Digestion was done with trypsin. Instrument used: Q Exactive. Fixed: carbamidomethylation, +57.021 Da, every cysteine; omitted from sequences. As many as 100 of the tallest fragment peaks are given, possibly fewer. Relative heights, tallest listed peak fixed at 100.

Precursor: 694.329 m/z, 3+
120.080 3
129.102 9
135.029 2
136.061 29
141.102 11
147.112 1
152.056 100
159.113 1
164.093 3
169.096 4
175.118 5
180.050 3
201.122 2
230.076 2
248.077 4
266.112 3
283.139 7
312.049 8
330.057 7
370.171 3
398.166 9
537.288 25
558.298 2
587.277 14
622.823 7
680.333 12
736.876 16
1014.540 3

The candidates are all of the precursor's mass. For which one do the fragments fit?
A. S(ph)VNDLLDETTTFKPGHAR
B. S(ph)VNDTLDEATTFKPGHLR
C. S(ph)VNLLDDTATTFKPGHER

A, peptide S(ph)VNDLLDETTTFKPGHAR.

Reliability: 99%
Explained peaks:
| m/z | ion |
|---|---|
| 120.080 | imm F |
| 169.096 | b2-H3PO4 |
| 175.118 | y1 |
| 283.139 | b3-H3PO4 |
| 398.166 | b4-H3PO4 |
| 537.288 | y5 |
| 558.298 | y10²⁺ |
| 622.823 | y11²⁺ |
| 680.333 | y12²⁺ |
| 736.876 | y13²⁺ |
| 1014.540 | y9 |